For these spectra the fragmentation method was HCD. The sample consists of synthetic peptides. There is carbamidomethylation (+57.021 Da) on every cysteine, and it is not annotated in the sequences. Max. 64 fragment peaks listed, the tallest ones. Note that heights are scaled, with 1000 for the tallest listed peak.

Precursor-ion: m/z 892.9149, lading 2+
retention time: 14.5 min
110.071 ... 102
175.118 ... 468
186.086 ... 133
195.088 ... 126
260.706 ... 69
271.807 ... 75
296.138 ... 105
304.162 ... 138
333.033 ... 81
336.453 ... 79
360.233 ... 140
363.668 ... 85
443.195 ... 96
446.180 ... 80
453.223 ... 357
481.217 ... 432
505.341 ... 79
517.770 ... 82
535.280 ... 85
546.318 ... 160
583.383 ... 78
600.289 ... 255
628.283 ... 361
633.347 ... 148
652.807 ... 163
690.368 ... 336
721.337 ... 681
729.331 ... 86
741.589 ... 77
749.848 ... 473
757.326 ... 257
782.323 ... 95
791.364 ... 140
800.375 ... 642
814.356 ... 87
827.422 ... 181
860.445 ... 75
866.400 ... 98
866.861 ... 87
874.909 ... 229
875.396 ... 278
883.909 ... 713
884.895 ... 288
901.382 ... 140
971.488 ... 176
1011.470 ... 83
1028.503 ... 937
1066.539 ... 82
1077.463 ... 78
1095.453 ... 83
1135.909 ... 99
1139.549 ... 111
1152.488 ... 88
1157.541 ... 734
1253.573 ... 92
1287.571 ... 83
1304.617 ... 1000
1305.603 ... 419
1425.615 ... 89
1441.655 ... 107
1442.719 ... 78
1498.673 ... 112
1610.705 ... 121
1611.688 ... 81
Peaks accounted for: 175.118 (y1 +R); 360.233 (y3 +GK); 546.318 (y4 +W); 633.347 (y5 +S); 690.368 (y6 +G); 827.422 (y7 +H); 971.488 (y9 +SG); 1028.503 (y10 +G); 1157.541 (y11 +E); 1304.617 (y12 +F); 652.807 (y12^2); 1441.655 (y13 +H); 721.337 (y13^2); 1498.673 (y14 +G); 749.848 (y14^2); 800.375 (y15^2 +T); 186.086 (b2 +GQ); 481.217 (b5 +TGH); 628.283 (b6 +F); 757.326 (b7 +E); 814.356 (b8 +G); 901.382 (b9 +S); 1095.453 (b11 +GH); 1152.488 (b12 +G); 1425.615 (b14 +SW); 1610.705 (b16 +GK); 1011.470 (y10-NH3); 1139.549 (y11-H2O); 1287.571 (y12-NH3); 791.364 (y15-H2O^2); 1077.463 (b11-H2O); 453.223 (a5); 600.289 (a6); 729.331 (a7); 883.909 (p-H2O^2); 195.088 (int(GH)); 296.138 (int(TGH)); 110.071 (H immonium)
Proposed sequence: GQTGHFEGSGHGSWGKR, very strong, 99%
Elemental formula: C76H109N27O24
Calculated monoisotopic mass: 1783.8139 Da
Mass error: +0.8 ppm
Explained intensity: 77%
Observed mass: 1783.815 Da